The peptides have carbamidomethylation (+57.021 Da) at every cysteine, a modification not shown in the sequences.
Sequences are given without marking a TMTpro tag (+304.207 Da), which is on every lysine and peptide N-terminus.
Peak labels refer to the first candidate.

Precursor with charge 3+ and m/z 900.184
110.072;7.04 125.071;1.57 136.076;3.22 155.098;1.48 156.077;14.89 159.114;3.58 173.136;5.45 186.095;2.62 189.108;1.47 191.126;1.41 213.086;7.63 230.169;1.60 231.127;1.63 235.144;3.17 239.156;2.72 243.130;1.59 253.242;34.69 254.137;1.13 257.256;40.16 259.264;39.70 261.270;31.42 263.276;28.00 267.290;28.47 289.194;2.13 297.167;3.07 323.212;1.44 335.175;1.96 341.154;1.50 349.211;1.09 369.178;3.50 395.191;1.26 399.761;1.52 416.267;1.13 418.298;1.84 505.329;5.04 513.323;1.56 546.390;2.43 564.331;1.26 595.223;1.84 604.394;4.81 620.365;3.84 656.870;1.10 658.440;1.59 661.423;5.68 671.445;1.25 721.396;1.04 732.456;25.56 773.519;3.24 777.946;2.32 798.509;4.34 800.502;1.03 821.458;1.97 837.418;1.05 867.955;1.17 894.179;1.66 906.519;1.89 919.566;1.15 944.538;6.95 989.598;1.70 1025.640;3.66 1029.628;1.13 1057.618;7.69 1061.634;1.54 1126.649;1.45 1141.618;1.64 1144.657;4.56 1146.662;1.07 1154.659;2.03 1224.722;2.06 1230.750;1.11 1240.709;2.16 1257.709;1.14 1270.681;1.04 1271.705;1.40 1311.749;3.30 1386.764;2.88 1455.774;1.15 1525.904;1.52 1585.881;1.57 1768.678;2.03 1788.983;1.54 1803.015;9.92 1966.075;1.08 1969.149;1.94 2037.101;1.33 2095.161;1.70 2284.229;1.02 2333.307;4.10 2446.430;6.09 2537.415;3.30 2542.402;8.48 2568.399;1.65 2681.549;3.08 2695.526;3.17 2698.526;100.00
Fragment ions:
156.077	y1
798.509	y4
399.761	y4++
1025.640	y7
513.323	y7++
656.870	y10++
721.396	y11++
777.946	y12++
821.458	y13++
2095.161	y18
418.298	b1
505.329	b2
604.394	b3
661.423	b4
732.456	b5
944.538	b7
1057.618	b8
1144.657	b9
1386.764	b11
2333.307	b18
2446.430	b19
1126.649	b9-H2O
1029.628	a8
894.179	prec-H2O+++
2698.526	prec
110.072	H immonium
Proposed peptide: ISVGAPDLSLEASEGGIKLPH
Confidence in the match: secure, 99%
Elemental formula: C108[13C]14H202N26[15N]4O37; Share of listed intensity explained: 39%; Bond coverage: 15 of 20; Termini: one end was not made by the enzyme; Order not fixed by the main ion series: P6-D7, A12-E14, G15-I17

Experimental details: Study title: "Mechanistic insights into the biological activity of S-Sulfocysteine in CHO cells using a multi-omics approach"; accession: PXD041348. This one is from Cricetulus griseus. The sample: run type: fraction series; strain: CHO-K1 GS; material: cells; extract: tryptic peptides, high pH reversed-phase fraction; fraction: fraction 3. The peptides result from digestion with trypsin. MS used: timsTOF Pro.